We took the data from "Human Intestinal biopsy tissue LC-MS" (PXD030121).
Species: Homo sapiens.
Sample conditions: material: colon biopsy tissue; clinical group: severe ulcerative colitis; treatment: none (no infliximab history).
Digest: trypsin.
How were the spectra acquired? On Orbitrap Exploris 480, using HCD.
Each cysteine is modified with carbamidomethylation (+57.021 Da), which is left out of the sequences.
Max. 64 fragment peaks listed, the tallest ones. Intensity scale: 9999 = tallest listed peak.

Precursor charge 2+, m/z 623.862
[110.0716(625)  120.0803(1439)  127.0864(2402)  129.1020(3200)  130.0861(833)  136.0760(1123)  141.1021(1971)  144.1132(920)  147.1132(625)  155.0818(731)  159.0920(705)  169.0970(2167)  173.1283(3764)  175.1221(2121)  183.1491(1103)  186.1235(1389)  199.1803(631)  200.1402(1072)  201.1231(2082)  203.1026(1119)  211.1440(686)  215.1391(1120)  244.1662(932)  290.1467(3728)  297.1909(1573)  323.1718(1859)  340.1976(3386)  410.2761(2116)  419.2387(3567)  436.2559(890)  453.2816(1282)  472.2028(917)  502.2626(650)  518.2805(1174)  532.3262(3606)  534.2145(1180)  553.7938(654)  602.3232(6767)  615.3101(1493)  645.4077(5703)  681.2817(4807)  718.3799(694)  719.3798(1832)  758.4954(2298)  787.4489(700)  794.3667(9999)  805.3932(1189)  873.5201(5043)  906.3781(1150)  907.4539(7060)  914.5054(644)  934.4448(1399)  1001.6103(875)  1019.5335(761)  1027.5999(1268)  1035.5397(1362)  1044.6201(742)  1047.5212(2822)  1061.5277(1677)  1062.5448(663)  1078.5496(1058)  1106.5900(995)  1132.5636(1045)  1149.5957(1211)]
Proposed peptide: TTK(+43.01)DIILPFR (0.90)
Chemical formula: C57H95N15O16
Protein: AP-2 complex subunit mu (AP2M1, Q96CW1)
Species: Homo sapiens
Precursor neutral mass: 1245.709 Da
Ion assignments: [(120.0803, "imm F"), (175.1221, "y1"), (203.1026, "b2"), (419.2387, "y3"), (472.2028, "b4-NH3"), (532.3262, "y4"), (602.3232, "b5"), (645.4077, "y5"), (758.4954, "y6"), (873.5201, "y7"), (1027.5999, "y8-NH3"), (1044.6201, "y8")]